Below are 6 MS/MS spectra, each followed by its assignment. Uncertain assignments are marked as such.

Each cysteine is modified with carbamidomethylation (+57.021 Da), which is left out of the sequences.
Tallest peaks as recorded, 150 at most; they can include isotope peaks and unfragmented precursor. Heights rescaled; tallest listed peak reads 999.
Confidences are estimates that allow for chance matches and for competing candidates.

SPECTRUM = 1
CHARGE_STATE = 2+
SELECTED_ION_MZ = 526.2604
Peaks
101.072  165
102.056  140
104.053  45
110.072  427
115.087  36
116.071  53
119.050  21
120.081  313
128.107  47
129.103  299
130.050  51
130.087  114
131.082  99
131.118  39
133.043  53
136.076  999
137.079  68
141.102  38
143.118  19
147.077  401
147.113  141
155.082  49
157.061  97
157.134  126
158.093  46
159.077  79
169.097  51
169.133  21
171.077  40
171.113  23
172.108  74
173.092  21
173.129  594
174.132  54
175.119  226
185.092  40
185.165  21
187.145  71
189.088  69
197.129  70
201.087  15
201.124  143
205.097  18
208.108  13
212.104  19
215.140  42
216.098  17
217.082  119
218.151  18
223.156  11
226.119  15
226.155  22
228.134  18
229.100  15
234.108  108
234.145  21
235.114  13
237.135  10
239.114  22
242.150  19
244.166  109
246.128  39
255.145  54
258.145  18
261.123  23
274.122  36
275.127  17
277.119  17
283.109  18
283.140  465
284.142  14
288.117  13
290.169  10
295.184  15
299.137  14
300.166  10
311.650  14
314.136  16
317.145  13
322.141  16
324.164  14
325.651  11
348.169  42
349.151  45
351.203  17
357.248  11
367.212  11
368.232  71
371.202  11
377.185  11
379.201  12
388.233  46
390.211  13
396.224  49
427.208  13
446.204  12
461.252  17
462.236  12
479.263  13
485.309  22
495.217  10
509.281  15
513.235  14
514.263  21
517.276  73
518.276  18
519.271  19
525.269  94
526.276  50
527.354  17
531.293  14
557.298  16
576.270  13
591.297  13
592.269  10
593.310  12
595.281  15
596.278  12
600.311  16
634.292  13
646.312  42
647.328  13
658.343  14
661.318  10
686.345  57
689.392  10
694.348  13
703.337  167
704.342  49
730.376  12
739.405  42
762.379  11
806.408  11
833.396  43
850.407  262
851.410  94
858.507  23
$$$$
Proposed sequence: TVFGEENVR with an M+1 precursor (confidence 0.90)
PTMs: none; Explained intensity: 26%; Cleavages seen: 6 of 8; From protein: NPCC-domain-containing protein (NCU06674, Q1K6Y6); Protein's organism: Neurospora crassa; Neutral mass: 1050.506 Da (M+1 peak)
Fragment annotation:
102.056 → imm E
120.081 → imm F
158.093 → y1-NH3
173.129 → a2
174.132 → a2 13C
175.119 → y1
201.124 → b2
371.202 → y3-NH3
388.233 → y3
517.276 → y4
518.276 → y4 13C
646.312 → y5
703.337 → y6
704.342 → y6 13C
850.407 → y7
851.410 → y7 13C

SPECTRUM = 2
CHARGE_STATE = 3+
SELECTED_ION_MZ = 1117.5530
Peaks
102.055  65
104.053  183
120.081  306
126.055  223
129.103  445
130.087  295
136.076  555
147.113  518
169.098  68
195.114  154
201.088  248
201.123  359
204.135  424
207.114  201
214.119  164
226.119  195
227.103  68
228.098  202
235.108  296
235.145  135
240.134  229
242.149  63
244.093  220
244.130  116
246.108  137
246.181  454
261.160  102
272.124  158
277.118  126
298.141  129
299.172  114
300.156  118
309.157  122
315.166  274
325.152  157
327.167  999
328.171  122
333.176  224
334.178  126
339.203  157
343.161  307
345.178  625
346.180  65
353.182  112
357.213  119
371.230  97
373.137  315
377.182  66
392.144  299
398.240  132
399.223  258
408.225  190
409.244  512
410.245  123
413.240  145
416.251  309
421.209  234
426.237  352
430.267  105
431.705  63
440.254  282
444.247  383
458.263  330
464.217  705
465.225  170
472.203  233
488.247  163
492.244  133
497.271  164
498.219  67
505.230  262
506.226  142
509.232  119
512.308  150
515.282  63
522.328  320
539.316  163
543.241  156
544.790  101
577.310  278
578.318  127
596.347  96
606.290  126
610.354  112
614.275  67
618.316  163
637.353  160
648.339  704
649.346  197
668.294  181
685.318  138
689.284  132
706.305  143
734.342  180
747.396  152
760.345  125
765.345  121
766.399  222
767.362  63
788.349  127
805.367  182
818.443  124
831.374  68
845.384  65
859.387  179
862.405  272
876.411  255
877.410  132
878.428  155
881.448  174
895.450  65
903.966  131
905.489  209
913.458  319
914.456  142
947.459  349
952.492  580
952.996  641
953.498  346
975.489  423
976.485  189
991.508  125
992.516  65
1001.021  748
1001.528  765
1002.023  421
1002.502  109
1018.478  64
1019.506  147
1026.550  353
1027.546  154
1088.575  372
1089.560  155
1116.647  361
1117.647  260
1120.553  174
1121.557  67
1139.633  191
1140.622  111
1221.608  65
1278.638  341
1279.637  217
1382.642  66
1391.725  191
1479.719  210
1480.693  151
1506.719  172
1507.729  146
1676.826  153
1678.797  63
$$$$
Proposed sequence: AYVNEEVAAAEAMPPPEANQQILFEDIYVK with an M+1 precursor (confidence 0.99)
PTMs: none; Explained intensity: 42%; Cleavages seen: 17 of 29; From protein: Pyruvate dehydrogenase E1 component subunit alpha (ace-2, Q7RYJ2); Protein's organism: Neurospora crassa; Neutral mass: 3349.637 Da (M+1 peak)
Fragment annotation:
102.055 → imm E
104.053 → imm M
120.081 → imm F
129.103 → y1-H2O
130.087 → y1-NH3
136.076 → imm Y
147.113 → y1
207.114 → a2
214.119 → internal AAA
235.108 → b2
242.149 → internal VAA
246.181 → y2
272.124 → internal AAE
298.141 → internal PEA
300.156 → internal EVA
325.152 → internal VNE-H2O
343.161 → internal VNE
373.137 → internal NEE
377.182 → internal YVN
392.144 → internal FED
409.244 → y3
410.245 → y3 13C
421.209 → internal PPPE
472.203 → internal VNEE
492.244 → internal PPPEA
505.230 → internal LFED
506.226 → internal YVNE
509.232 → internal PPEAN
522.328 → y4
606.290 → internal PPPEAN
637.353 → y5
689.284 → b6-NH3
706.305 → b6
766.399 → y6
788.349 → b7-NH3
805.367 → b7
859.387 → b8-NH3
876.411 → b8
877.410 → b8 13C
895.450 → y7-H2O
903.966 → y15^2
913.458 → y7
914.456 → y7 13C
952.492 → y16^2
952.996 → y16^2 13C
953.498 → y16^2 13C2
1001.021 → y17^2
1001.528 → y17^2 13C
1002.023 → y17^2 13C2
1018.478 → b10
1026.550 → y8
1027.546 → y8 13C
1139.633 → y9

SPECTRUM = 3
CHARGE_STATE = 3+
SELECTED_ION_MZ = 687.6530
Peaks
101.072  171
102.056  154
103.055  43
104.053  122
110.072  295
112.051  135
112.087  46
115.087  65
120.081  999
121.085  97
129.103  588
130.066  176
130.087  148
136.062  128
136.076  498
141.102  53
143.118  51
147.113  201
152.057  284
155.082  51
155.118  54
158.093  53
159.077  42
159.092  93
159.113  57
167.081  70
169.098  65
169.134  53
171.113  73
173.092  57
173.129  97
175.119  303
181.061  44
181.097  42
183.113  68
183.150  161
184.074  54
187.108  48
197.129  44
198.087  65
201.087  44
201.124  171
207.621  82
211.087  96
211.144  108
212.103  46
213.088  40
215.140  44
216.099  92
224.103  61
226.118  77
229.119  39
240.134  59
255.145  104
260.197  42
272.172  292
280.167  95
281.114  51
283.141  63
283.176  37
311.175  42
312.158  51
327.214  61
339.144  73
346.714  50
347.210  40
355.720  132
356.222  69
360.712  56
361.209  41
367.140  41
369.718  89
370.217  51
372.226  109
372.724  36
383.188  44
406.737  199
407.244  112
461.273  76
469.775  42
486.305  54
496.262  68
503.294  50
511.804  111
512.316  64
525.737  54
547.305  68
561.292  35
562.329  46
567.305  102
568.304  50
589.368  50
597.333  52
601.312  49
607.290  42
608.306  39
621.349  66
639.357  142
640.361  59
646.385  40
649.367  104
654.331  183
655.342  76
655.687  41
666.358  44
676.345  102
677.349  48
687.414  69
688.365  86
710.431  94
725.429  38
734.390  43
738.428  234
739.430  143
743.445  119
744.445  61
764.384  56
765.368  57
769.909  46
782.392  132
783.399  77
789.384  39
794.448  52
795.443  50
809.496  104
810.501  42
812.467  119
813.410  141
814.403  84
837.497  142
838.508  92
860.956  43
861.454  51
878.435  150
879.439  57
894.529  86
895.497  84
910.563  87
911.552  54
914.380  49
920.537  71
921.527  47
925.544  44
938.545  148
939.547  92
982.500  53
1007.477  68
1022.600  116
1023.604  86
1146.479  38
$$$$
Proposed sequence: AQTLDLS[+79.9663]MLEGGDYTIPR with an M+1 precursor (confidence 0.70); or AQT[+79.9663]LDLSMLEGGDYTIPR with an M+1 precursor (confidence 0.15)
The peaks do not settle the modification site.
From protein: Uncharacterized protein (NCU08599, V5IRJ0); Protein's organism: Neurospora crassa; Neutral mass: 2059.937 Da (M+1 peak)
Fragment annotation for the first candidate:
101.072 → imm Q
102.056 → imm E
104.053 → imm M
112.087 → imm R-NH3
136.076 → imm Y
158.093 → y1-NH3
175.119 → y1
255.145 → y2-NH3
272.172 → y2
283.141 → b3-H2O
486.305 → y4
649.367 → y5
764.384 → y6
878.435 → y8
879.439 → y8 13C
1007.477 → y9

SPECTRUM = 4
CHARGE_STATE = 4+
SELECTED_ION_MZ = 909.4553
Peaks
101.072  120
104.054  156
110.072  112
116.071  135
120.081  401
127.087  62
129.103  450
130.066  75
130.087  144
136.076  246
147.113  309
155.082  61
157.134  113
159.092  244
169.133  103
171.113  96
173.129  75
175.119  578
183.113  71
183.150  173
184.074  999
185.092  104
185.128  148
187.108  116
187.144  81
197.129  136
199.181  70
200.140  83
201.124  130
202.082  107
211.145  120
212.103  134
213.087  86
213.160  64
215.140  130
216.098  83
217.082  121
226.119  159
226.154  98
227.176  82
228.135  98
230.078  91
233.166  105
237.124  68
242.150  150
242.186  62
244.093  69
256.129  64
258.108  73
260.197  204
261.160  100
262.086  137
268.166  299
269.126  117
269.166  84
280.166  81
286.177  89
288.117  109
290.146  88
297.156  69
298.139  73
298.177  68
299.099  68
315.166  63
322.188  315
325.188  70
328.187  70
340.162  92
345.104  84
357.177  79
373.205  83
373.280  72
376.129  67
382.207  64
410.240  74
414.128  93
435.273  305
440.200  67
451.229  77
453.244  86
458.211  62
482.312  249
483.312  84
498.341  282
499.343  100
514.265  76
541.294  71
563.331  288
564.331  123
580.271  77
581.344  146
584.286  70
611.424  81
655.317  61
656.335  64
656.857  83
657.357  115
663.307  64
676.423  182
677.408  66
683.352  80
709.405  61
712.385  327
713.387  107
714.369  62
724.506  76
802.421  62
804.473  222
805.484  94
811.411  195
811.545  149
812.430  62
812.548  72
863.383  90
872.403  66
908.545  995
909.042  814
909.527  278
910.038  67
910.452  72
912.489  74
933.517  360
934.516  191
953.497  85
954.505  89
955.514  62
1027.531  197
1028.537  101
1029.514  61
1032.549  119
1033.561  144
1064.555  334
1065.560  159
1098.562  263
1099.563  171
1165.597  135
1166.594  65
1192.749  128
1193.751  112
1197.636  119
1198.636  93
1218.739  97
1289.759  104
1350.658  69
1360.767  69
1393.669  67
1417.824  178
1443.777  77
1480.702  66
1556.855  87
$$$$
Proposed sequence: KPNQLMVTDAVNDDNSIIALSNNTMEQLQLFR with an M+2 precursor (confidence 0.35); or KPNQLMVTDAVNDDN[+0.9840]SIIALSNNTMEQLQLFR with an M+1 precursor (confidence 0.20); or KPNQLMVTDAVNDDNSIIALSNN[+0.9840]TMEQLQLFR with an M+1 precursor (confidence 0.15); or KPNQLMVTDAVNDDNSIIALSN[+0.9840]NTMEQLQLFR with an M+1 precursor (confidence 0.15)
The 1 Da shift has two readings: isotope or deamidation.
From protein: Cell division control protein Cdc48 (NCU00018, U9W4Q2); Protein's organism: Neurospora crassa; Neutral mass: 3633.792 Da (M+2 peak)
Fragment annotation for the first candidate:
101.072 → imm Q
104.054 → imm M
120.081 → imm F
175.119 → y1
226.119 → b4-NH3^2
226.154 → b2
288.117 → internal TDA
297.156 → internal NSI-H2O
315.166 → internal NSI
322.188 → y2
340.162 → internal PNQ
345.104 → internal NDD
435.273 → y3
451.229 → b4-NH3
453.244 → internal PNQL
514.265 → b9^2
563.331 → y4
564.331 → y4 13C
581.344 → b5
584.286 → internal PNQLM
656.335 → b12^2
676.423 → y5
683.352 → internal PNQLMV
712.385 → b6
713.387 → b6 13C
804.473 → y6
863.383 → b16-NH3^2
912.489 → b8
933.517 → y7
934.516 → y7 13C
1027.531 → b9
1028.537 → b9 13C
1064.555 → y8
1065.560 → y8 13C
1098.562 → b10
1099.563 → b10 13C
1165.597 → y9
1166.594 → y9 13C
1197.636 → b11
1198.636 → b11 13C
1350.658 → b25^2
1393.669 → y11
1480.702 → y12

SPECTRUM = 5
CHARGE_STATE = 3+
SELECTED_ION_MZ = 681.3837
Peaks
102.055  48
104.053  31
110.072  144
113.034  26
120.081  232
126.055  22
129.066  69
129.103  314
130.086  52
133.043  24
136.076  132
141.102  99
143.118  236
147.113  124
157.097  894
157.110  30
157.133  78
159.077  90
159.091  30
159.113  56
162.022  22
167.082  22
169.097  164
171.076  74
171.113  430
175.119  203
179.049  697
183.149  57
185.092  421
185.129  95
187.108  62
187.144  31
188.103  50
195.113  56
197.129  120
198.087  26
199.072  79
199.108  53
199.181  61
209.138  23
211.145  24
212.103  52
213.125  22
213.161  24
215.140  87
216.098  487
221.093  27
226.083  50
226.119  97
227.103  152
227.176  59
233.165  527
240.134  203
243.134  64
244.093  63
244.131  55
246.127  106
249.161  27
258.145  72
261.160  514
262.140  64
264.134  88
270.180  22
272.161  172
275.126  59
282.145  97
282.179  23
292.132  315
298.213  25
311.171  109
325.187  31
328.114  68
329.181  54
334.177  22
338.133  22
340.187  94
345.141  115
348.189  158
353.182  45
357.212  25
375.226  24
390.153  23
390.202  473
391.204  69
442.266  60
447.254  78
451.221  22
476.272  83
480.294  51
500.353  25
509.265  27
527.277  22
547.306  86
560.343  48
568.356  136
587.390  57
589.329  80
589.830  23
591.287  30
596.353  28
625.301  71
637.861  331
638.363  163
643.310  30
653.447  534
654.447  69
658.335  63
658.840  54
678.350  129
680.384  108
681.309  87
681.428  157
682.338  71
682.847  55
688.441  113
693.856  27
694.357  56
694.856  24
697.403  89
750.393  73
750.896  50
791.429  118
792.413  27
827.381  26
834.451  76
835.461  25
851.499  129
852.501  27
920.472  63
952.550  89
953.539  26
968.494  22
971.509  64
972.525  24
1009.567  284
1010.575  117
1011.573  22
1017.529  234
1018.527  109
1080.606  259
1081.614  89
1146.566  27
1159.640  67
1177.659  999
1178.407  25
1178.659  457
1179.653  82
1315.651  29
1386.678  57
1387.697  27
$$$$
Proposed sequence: VAVSALLAGGMVHHHLVSNK with an M+2 precursor (confidence 0.95); or VASVALLAGGMVHHHLVSNK with an M+2 precursor (confidence 0.05)
These differ by one swap of neighbours.
PTMs: none; Explained intensity: 18%; Cleavages seen: 14 of 19; From protein: Glutamate synthase [NADH] (en(am)-2, V5IN94); Protein's organism: Neurospora crassa; Neutral mass: 2041.129 Da (M+2 peak)
Fragment annotation for the first candidate:
104.053 → imm M
110.072 → imm H
129.103 → y1-H2O
130.086 → y1-NH3
143.118 → a2
147.113 → y1
171.113 → b2
244.131 → y2-NH3
261.160 → y2
270.180 → b3
272.161 → y5-NH3^2
348.189 → y3
357.212 → b4
447.254 → y4
527.277 → y9-NH3^2
560.343 → y5
658.335 → y12^2
658.840 → y12^2 13C
693.856 → y13^2
694.357 → y13^2 13C
694.856 → y13^2 13C2
697.403 → y6
750.393 → y14^2
750.896 → y14^2 13C
834.451 → y7
835.461 → y7 13C
971.509 → y8
1315.651 → y12
1386.678 → y13

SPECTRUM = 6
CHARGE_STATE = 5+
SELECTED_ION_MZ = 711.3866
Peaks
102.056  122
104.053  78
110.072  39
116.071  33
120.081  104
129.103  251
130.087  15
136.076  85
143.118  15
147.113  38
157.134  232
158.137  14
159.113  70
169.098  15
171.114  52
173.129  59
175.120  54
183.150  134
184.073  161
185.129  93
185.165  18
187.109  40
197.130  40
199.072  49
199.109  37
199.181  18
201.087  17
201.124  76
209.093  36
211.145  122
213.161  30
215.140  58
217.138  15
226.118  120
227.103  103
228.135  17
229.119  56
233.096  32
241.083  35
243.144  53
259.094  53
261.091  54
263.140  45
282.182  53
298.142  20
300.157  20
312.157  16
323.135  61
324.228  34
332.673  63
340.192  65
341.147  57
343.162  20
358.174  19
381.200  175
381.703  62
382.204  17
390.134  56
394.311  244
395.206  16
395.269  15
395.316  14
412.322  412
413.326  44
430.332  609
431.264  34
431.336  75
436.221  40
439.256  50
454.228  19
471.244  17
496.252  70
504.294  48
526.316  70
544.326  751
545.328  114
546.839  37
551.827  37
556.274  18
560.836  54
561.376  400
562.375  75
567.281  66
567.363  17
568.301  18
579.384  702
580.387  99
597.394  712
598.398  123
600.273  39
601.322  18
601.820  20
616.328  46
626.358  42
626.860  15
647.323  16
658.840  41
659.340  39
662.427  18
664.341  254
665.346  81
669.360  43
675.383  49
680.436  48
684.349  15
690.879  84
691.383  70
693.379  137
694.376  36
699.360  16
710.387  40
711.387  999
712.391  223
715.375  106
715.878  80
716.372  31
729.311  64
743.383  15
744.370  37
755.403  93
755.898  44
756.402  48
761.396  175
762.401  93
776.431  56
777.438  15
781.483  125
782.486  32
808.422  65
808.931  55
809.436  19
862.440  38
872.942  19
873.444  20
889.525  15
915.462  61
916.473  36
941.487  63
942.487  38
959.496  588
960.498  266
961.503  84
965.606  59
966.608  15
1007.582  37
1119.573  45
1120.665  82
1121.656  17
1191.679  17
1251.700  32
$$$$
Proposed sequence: ALPLIDKLTPEIMEEIESVLDNKPTPPATYGR with an M+2 precursor (confidence 0.90)
PTMs: none; Explained intensity: 28%; Cleavages seen: 17 of 31; From protein: Voltage-gated potassium channel beta-2 subunit (NCU02887, Q7SHL7); Protein's organism: Neurospora crassa; Neutral mass: 3551.897 Da (M+2 peak)
Fragment annotation:
102.056 → imm E
104.053 → imm M
136.076 → imm Y
157.134 → a2
158.137 → a2 13C
175.120 → y1
185.129 → b2
282.182 → b3
324.228 → internal LPL
332.673 → y6^2
343.162 → internal LDN
358.174 → internal DNK
381.200 → y7^2
381.703 → y7^2 13C
382.204 → y7^2 13C2
390.134 → internal MEE
395.206 → y3
395.269 → b4
439.256 → internal PLID
471.244 → y9-H2O^2
496.252 → y4
567.281 → y5
600.273 → internal PEIME
601.322 → y11^2
601.820 → y11^2 13C
647.323 → y6-NH3
658.840 → y12^2
659.340 → y12^2 13C
664.341 → y6
665.346 → y6 13C
680.436 → internal PLIDKL
715.375 → y13^2
715.878 → y13^2 13C
729.311 → internal PEIMEE
743.383 → y7-H2O
744.370 → y7-NH3
761.396 → y7
762.401 → y7 13C
808.422 → y15^2
808.931 → y15^2 13C
809.436 → y15^2 13C2
862.440 → y8
872.942 → y16^2
873.444 → y16^2 13C
941.487 → y9-H2O
942.487 → y9-H2O 13C
959.496 → y9
960.498 → y9 13C
961.503 → y9 13C2
965.606 → b9
966.608 → b9 13C

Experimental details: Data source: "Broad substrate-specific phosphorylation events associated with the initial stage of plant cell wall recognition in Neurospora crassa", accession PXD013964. The sample was obtained from Neurospora crassa. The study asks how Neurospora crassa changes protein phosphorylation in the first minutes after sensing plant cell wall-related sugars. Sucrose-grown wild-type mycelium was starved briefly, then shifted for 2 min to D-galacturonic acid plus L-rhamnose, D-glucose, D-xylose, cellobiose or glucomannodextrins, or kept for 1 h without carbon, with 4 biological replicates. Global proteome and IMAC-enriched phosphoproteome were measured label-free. Protein cleavage by trypsin. The experiment used Q Exactive as its mass spectrometer.